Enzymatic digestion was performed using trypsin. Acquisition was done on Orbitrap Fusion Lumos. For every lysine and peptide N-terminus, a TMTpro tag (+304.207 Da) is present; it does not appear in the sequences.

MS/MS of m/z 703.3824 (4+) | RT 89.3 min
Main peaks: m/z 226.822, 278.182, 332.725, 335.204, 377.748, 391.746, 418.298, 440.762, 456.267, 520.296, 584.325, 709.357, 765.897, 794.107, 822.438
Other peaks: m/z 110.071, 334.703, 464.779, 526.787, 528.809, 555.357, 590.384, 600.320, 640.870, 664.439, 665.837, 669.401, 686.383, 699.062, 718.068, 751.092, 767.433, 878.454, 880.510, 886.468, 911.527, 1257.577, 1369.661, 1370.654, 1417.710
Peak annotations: [(664.439, "y3 +GKR"), (332.725, "y3^2+"), (880.510, "y5 +TD"), (440.762, "y5^2+"), (526.787, "y7^2+ +GD"), (600.320, "y8^2+ +F"), (665.837, "y9^2+ +M"), (1417.710, "y10 +S"), (709.357, "y10^2+"), (765.897, "y11^2+ +L"), (822.438, "y12^2+ +L"), (886.468, "y13^2+ +Q"), (418.298, "b1 +L"), (555.357, "b2 +H"), (278.182, "b2^2+"), (669.401, "b3 +N"), (335.204, "b3^2+"), (391.746, "b4^2+ +I"), (911.527, "b5 +E"), (456.267, "b5^2+"), (520.296, "b6^2+ +Q"), (584.325, "b7^2+ +Q"), (640.870, "b8^2+ +L"), (110.071, "immonium H")]
Top candidate: LHNIEQQLLSMFGDTDGKR 0.99
Modifications: only the fixed ones | Share of listed intensity explained: 69% | Cleavages seen: 14 of 18 | Precursor neutral mass: 2809.500 Da